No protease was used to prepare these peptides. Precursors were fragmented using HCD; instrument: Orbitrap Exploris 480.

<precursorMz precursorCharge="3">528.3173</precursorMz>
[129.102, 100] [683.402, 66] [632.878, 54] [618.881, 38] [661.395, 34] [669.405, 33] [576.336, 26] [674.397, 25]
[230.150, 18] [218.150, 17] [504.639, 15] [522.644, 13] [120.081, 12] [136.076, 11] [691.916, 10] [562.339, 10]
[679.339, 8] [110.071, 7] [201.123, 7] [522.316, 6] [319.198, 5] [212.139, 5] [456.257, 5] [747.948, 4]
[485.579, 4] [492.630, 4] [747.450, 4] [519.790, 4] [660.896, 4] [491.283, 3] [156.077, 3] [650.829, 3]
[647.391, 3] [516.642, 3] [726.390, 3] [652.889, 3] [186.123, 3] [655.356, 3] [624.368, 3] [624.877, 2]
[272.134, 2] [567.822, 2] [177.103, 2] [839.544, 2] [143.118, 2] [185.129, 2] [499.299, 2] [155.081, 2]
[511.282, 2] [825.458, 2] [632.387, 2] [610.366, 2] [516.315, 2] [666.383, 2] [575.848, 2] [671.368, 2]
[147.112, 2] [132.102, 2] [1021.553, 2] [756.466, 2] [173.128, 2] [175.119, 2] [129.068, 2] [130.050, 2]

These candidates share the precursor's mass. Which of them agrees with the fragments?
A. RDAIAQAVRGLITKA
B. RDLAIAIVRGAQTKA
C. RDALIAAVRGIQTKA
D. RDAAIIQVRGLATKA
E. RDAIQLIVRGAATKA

A, namely RDAIAQAVRGLITKA. b and y ion matches: 13 for A, 7 for B, 7 for C, 6 for D and 8 for E.

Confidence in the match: 0.99
Explained peaks:
218.150	y2
319.198	y3
272.134	b2
456.257	b4
655.356	b6
726.390	b7
825.458	b8
491.283	b9++
519.790	b10++
576.336	b11++
632.878	b12++
683.402	b13++
747.450	b14++
201.123	y2-NH3
839.544	y8-H2O
1021.553	b10-NH3
511.282	b10-NH3++
567.822	b11-NH3++
624.368	b12-NH3++
674.397	b13-H2O++
522.316	parent-H2O+++
522.644	parent-NH3+++
185.129	internal AI
212.139	internal TK-H2O
230.150	internal TK
747.948	b14++ M+1